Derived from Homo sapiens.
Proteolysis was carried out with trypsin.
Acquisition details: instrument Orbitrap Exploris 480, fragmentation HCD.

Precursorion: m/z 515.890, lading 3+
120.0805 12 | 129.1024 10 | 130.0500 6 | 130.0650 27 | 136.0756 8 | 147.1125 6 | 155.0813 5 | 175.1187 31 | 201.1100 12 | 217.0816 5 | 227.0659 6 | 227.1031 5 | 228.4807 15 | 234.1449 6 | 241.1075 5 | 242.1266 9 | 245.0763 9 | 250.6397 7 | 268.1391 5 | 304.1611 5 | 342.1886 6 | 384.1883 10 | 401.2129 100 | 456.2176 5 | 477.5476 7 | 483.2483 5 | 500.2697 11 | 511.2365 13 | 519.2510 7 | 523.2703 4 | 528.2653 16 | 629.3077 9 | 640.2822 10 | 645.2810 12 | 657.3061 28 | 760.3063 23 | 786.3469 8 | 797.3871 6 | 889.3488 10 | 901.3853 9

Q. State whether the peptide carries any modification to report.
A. No, none to report.

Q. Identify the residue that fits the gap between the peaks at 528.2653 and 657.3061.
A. Gap: 129.0408 | Match: glutamate (E) | Residue mass: 129.0426

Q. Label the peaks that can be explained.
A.
* 175.1187 = y1
* 304.1611 = y2
* 401.2129 = y3
* 201.1100 = y3(2+)
* 645.2810 = y5
* 760.3063 = y6
* 889.3488 = y7
* 342.1886 = b3
* 528.2653 = b4
* 657.3061 = b5
* 786.3469 = b6
* 901.3853 = b7
* 384.1883 = y3-NH3
* 268.1391 = b2-NH3
* 511.2365 = b4-NH3
* 640.2822 = b5-NH3
* 500.2697 = a4
* 217.0816 = int. ED-CO
* 227.0659 = int. ED-H2O
* 227.1031 = int. PE
* 245.0763 = int. ED

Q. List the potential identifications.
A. {"QRGWEEDEDPER": "confident, 99%"}

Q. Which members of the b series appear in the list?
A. b3, b4, b5, b6 and b7.

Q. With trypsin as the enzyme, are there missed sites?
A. Yes, 1: after R2.

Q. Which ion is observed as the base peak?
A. Peak m/z 401.2129 -> y3: the last 3 residues (PER), charge 1+.

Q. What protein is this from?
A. U4/U6.U5 tri-snRNP-associated protein 1 (SART1, O43290), residues 536 to 547.